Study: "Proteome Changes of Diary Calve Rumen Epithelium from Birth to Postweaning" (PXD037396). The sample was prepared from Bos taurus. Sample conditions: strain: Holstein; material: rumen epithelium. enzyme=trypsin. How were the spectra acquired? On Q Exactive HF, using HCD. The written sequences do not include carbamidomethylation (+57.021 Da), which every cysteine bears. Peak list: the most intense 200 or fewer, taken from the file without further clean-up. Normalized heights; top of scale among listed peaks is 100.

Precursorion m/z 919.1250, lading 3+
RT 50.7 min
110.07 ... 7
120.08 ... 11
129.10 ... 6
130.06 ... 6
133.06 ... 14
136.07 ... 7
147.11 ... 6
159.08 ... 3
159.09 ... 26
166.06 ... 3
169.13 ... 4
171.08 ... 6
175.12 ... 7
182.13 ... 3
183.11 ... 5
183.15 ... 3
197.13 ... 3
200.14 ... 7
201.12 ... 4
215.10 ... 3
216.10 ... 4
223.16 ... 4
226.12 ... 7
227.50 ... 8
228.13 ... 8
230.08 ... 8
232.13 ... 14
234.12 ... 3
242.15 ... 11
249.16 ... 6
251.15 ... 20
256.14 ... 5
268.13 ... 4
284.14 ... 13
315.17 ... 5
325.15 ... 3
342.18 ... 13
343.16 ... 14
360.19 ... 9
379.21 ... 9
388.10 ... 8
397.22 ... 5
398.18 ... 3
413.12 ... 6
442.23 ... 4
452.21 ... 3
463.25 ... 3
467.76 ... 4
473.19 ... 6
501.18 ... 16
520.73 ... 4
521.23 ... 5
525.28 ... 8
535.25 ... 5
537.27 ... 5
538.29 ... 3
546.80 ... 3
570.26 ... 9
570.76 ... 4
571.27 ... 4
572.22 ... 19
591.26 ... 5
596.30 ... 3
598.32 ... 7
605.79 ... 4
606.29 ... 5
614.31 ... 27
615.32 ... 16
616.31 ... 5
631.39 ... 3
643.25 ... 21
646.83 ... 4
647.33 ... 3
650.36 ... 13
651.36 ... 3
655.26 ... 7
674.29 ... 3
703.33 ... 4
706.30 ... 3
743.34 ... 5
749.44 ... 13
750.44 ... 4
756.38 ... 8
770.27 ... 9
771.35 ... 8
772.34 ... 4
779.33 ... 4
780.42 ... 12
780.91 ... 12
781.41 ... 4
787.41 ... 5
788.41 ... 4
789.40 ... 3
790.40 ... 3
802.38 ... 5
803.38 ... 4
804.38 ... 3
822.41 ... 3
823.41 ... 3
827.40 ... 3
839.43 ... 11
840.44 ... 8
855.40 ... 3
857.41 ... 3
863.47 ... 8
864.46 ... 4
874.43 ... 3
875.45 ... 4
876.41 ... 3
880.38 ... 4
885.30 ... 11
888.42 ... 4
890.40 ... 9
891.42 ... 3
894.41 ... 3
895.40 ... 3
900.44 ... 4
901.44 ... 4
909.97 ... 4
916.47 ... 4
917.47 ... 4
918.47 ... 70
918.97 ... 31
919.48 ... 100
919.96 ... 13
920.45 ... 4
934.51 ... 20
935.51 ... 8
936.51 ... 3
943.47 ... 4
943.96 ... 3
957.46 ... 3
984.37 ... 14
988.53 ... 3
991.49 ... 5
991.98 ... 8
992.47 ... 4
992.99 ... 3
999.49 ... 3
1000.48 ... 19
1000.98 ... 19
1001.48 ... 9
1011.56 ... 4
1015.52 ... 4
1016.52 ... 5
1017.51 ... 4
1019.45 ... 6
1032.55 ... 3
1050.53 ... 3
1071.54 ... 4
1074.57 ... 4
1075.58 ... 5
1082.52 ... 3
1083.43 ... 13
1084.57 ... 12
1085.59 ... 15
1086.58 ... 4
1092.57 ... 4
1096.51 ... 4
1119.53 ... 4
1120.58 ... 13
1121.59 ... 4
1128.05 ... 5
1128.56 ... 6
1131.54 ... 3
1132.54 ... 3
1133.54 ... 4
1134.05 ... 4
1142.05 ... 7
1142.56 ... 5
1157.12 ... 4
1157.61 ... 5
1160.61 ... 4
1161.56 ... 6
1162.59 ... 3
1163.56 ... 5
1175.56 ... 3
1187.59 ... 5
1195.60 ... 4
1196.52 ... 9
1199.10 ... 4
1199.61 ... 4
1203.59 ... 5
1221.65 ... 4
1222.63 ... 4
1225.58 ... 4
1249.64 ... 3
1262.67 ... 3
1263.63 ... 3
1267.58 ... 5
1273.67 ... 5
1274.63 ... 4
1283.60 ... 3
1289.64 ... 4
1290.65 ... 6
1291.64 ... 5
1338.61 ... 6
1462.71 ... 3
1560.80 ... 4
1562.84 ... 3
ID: LHQTGIVNAWTSGNYDKNPWIQVN
Assignment confidence: 99%
Mods: none
Calculated monoisotopic mass: 2754.3514 Da
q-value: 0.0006
Protein's organism: Bos taurus
Observed mass: 2754.353 Da
Cleavage: one end was not made by the enzyme
Residues whose order the peaks leave open: L1-H2, T4-G5, S12-K17, P19-W20
Identified fragments:
- 110.07: immonium H
- 133.06: y1
- 136.07: immonium Y
- 159.09: immonium W
- 215.10: y2-NH3
- 223.16: a2
- 232.13: y2
- 251.15: b2
- 342.18: y3-H2O
- 343.16: y3-NH3
- 360.19: y3
- 379.21: b3
- 467.76: b9++
- 521.23: internal NYDK
- 525.28: internal PWIQ
- 537.27: b5
- 650.36: b6
- 651.36: b6 isotope
- 749.44: b7
- 750.44: b7 isotope
- 863.47: b8
- 917.47: b9-NH3
- 934.51: b9
- 935.51: b9 isotope
- 936.51: b9 2nd isotope
- 943.47: b17++
- 991.49: b18-H2O++
- 991.98: b18-NH3++
- 1000.48: b18++
- 1000.98: b18++ isotope
- 1001.48: b18++ 2nd isotope
- 1120.58: b10
- 1121.59: b10 isotope
- 1133.54: b20-NH3++
- 1142.05: b20++
- 1142.56: b20++ isotope
- 1221.65: b11
- 1290.65: b12-H2O
- 1462.71: b14-NH3